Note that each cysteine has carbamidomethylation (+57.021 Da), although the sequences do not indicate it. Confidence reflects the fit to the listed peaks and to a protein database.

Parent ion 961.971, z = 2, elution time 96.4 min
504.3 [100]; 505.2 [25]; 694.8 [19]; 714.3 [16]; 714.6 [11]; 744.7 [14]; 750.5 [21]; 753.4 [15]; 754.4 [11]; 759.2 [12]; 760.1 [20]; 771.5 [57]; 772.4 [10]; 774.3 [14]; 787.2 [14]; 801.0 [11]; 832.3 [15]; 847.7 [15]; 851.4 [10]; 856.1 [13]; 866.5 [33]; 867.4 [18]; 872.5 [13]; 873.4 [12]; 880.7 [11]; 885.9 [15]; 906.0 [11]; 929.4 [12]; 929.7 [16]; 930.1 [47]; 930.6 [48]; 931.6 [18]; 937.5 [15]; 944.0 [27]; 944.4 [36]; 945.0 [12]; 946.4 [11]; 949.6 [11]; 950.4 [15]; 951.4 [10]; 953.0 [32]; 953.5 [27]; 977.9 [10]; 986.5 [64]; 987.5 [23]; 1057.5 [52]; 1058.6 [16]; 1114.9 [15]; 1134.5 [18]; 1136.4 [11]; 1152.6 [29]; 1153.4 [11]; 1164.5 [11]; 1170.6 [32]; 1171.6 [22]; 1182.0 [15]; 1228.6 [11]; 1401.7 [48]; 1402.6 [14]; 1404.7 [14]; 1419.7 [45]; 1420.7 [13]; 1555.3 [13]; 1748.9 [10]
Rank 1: FQQDSFLAGGTGPIPTMR
Estimated probability: 99%
Elemental formula: C85H131N23O26S
Theoretical neutral mass: 1921.9356 Da
Backbone bonds with an ion: 10 of 17
From protein: Methyltransferase FkbM domain-containing protein (AB1Y20_002188, A0AB34JAE6)
Taxon: Prymnesium parvum
Neutral mass: 1921.927 Da
Interpreted peaks: y4 504.3, y10 986.5, y7 771.5, y11 1057.5, b14-H2O 1401.7, b14 1419.7, b7 866.5, prec-H2O++ 953.0, y12 1170.6, b11 or y12-H2O 1152.6, y4 isotope 505.2, y10 isotope 987.5, y12 isotope 1171.6, b11-H2O 1134.5, b7 isotope 867.4, y11 isotope 1058.6, b8 937.5, b6 or y7-H2O 753.4, b14-H2O isotope 1402.6, y14 1404.7, y8 872.5, b14 isotope 1420.7, y9 929.4, y6 714.6, y7 isotope 772.4, b17 1748.9

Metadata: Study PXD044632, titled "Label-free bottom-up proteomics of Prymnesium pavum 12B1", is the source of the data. Biological source: Prymnesium parvum. Conditions of this sample: strain: 12B1; material: lyophilized cell pellet; extract: tryptic peptides (urea/SDS lysate). Proteolysis was carried out with trypsin. Tandem mass spectra were obtained on Orbitrap Fusion by means of CID fragmentation. Low-resolution MS/MS; allow 0.5 m/z on fragment masses.